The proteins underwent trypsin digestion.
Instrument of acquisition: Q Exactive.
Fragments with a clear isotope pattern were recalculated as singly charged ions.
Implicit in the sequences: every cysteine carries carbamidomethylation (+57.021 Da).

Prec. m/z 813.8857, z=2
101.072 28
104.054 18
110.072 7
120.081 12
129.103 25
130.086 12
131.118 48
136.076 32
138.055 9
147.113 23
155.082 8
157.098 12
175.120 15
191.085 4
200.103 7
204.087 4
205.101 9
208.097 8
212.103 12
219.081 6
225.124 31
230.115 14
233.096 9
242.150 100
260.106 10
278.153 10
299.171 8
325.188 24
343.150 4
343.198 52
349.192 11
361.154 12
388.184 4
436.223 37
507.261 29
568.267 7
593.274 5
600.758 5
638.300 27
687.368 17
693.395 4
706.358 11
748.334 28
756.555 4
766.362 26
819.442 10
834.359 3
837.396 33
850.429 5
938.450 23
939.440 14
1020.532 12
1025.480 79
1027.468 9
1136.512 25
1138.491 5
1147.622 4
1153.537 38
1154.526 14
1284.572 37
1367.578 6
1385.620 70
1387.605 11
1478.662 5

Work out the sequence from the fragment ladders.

Converting the precursor at m/z 813.8857 (2+) to neutral mass gives 1625.757 Da.

y fragments, read from the C-terminus, starting with one water and one proton (19.018):
y1 147.113: +128.095 = K
y2 278.153: +131.040 = M
y3 349.192: +71.039 = A
y4 436.223: +87.031 = S
y5 507.261: +71.038 = A
y6 638.300: +131.039 = M
y7 766.362: +128.062 = Q
y8 837.396: +71.034 = A
y9 938.450: +101.054 = T
y10 1025.480: +87.030 = S
y11 1153.537: +128.057 = Q
y12 1284.572: +131.035 = M
y13 1385.620: +101.048 = T
Step from the last y ion to MH+: 241.14 = tentatively L/I + Q, order unknown

b ions: N-terminus first, starting mass one proton (1.007):
b2 242.150: +241.143 = tentatively L/I + Q, order unknown
b3 343.198: +101.048 = T

Result: (241.143 Da)TMQSTAQMASAMK, incomplete where a mass is shown.

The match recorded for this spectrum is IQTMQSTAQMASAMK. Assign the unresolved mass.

Gap 241.143 -> IQ (241.143)
The peptide's calculated mass is 1625.758 Da.

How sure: confident
Marked peaks: {"y1": 147.113, "y2": 278.153, "y3": 349.192, "y4": 436.223, "y5": 507.261, "y6": 638.300, "y7": 766.362, "y8": 837.396, "y9": 938.450, "y10": 1025.480, "y11": 1153.537, "y12": 1284.572, "y13": 1385.620, "b2": 242.150, "b3": 343.198, "y1-H2O": 129.103, "y1-NH3": 130.086, "y11-NH3": 1136.512, "y11-H2O++": 568.267, "b2-NH3": 225.124, "b3-H2O": 325.188, "internal AQ": 200.103, "internal TM-CO": 205.101, "internal QT-H2O": 212.103, "internal QT": 230.115, "internal TM": 233.096, "internal MQ": 260.106, "internal QTM": 361.154, "internal QSTA": 388.184, "imm Q": 101.072, "imm M": 104.054}